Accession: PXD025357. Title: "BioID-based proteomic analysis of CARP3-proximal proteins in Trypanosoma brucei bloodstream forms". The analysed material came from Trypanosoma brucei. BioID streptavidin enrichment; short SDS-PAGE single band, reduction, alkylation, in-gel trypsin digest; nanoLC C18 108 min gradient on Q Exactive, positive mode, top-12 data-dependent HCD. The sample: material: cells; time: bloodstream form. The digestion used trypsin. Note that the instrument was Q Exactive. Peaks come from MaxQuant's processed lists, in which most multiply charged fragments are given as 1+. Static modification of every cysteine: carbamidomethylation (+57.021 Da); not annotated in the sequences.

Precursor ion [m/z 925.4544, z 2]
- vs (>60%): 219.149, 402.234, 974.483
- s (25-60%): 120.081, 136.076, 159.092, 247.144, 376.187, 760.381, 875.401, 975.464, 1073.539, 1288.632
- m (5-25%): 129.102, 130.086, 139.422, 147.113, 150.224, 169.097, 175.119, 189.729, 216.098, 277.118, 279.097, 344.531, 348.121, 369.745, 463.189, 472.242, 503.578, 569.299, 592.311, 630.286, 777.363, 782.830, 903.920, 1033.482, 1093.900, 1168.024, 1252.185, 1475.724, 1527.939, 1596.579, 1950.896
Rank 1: VFEWSQVVDGATEPSAK (0.99)
Modifications: none | Calculated monoisotopic mass: 1848.8894 Da | Precursor mass error: +2.6 ppm | Bond coverage: 9 of 16 | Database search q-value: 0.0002 | Source protein: NLE domain-containing protein (Tb04.30O21.70, Q583H9) | Protein's organism: Trypanosoma brucei | Residues whose order the peaks leave open: V1-F2, S5-Q6, G10-E13, P14-A16
Labelled peaks:
120.081 → immonium F
129.102 → y1-18
130.086 → y1-17
147.113 → y1
159.092 → immonium W
216.098 → int(SQ)
219.149 → a2
247.144 → b2
277.118 → int(FE)
376.187 → b3
402.234 → y4
592.311 → y12-18^2+
760.381 → y8
777.363 → b6
875.401 → y9
974.483 → y10
1073.539 → y11
1288.632 → y13